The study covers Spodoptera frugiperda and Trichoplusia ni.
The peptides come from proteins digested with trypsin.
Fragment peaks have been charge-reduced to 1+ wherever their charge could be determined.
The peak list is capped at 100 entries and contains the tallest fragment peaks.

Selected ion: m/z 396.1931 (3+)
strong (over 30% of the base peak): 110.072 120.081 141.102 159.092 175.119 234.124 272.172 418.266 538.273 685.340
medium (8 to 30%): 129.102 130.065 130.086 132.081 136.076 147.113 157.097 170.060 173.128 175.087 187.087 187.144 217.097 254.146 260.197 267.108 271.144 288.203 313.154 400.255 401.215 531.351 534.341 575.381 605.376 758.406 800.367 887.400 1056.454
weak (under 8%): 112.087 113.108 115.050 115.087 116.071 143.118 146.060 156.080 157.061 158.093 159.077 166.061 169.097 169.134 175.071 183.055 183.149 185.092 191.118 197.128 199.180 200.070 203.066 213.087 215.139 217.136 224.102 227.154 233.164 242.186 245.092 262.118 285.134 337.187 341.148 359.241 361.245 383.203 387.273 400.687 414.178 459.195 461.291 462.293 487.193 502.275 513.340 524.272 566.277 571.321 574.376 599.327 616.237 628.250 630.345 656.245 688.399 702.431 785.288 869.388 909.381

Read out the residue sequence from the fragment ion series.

Taking the precursor at m/z 396.1931 with its charge of 3+, we get a neutral mass of 1185.557 Da.

y series, reading in from the C-terminus, initial value water plus a proton (19.018):
y1 175.119: +156.101 = R
y2 272.172: +97.053 = P
y3 401.215: +129.043 = E
y4 538.273: +137.058 = H
y5 685.340: +147.067 = F
y6 800.367: +115.027 = D
y7 887.400: +87.033 = S
Gap from the last y ion to MH+: 299.16 = maybe L/I + W; order not shown

What the steps support is {299.16}SDFHEPR; they leave the rest open.

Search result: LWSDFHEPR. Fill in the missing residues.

The gap of 299.16 is LW, calculated 299.163.
Peptide mass: 1185.557 Da (calculated).

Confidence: 99%
Labelled peaks: 175.119 y1 +R | 272.172 y2 +P | 401.215 y3 +E | 538.273 y4 +H | 685.340 y5 +F | 800.367 y6 +D | 400.687 y6^2 | 887.400 y7 +S | 158.093 y1-NH3 | 383.203 y3-H2O | 869.388 y7-H2O | 1056.454 y8-NH3 | 175.071 int SD-CO | 203.066 int SD | 267.108 int HE | 285.134 int FH | 414.178 int FHE | 487.193 int SDFH | 110.072 immonium H | 112.087 immonium R-NH3 | 120.081 immonium F | 159.092 immonium W